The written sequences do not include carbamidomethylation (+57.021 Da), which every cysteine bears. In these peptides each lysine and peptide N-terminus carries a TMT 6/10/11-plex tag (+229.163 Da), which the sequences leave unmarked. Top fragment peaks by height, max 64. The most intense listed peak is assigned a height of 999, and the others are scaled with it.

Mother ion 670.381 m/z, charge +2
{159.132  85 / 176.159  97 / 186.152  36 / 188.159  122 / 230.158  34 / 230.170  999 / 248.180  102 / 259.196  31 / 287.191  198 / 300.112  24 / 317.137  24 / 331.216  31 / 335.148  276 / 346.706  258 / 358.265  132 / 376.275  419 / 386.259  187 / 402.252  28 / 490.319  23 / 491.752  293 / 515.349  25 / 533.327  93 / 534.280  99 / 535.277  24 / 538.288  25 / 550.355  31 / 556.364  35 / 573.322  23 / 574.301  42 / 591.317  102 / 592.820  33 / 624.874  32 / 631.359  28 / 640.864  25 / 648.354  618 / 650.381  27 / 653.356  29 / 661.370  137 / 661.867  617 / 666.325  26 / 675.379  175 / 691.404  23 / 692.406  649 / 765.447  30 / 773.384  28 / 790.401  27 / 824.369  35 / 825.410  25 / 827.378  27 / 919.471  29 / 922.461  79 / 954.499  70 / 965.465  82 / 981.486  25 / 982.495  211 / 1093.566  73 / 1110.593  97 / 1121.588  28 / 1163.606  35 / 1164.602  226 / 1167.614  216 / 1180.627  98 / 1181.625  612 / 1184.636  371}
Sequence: GVFDCRK [very likely, 85%]
Share of listed intensity explained: 50% | Cleavages seen: 5 of 6 | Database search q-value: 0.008 | Neutral mass: 1338.747 Da | Stretches of unproven order: C5-R6
What each peak is:
  230.170 whole tag
  259.196 a1
  287.191 b1
  358.265 a2
  376.275 y1
  386.259 b2
  515.349 y2-NH3
  533.327 b3
  648.354 b4
  661.370 p-H2O++
  661.867 p-NH3++
  675.379 y3-NH3
  692.406 y3
  790.401 y4-NH3
  954.499 y5

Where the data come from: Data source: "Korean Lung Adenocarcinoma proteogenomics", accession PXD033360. Derived from Homo sapiens. Sample details: material: lung tissue; clinical group: never-smoker lung adenocarcinoma without EGFR or ALK alteration; extract: tryptic peptides, high-pH reversed-phase fraction, global proteome; fraction: 12. Digestion was done with trypsin. Instrument and fragmentation method: Q Exactive, HCD.